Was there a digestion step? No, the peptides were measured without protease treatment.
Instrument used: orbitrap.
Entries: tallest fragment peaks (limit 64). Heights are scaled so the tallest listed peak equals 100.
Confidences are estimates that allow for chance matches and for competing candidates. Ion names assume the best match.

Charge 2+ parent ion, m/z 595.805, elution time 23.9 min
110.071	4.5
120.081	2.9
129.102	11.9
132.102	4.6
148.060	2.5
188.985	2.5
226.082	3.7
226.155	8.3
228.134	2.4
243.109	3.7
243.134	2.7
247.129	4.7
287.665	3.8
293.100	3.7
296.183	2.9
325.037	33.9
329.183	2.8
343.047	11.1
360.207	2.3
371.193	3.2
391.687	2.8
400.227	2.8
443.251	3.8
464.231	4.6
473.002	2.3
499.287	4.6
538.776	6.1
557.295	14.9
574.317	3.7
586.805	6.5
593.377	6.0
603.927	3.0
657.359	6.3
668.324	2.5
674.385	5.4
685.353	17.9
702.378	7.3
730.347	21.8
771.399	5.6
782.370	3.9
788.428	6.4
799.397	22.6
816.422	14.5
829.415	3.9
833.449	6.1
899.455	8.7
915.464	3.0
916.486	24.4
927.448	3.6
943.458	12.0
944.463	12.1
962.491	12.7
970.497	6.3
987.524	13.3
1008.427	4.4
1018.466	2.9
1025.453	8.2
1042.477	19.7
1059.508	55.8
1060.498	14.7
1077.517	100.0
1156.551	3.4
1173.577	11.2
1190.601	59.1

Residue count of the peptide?
The peptide is 9 residues long.

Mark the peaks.
132.102 is y1 +L, 247.129 is y2 +D, 574.317 is b4, 287.665 is b4(2+), 702.378 is b5 +Q, 816.422 is b6 +N, 1059.508 is b8 +QD, 296.183 is b2-17, 443.251 is b3-17, 557.295 is b4-17, 685.353 is b5-17, 799.397 is b6-17, 927.448 is b7-17, 464.231 is b7-17(2+), 1042.477 is b8-17, 674.385 is a5, 788.428 is a6, 586.805 is precursor-18(2+), 1190.601 is precursor, 120.081 is F immonium

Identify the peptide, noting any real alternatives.
RRFNQNQDL
Reliability: 0.99

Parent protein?
E3 ubiquitin-protein ligase RNF213 (RNF213, Q63HN8), residues 2172 to 2180.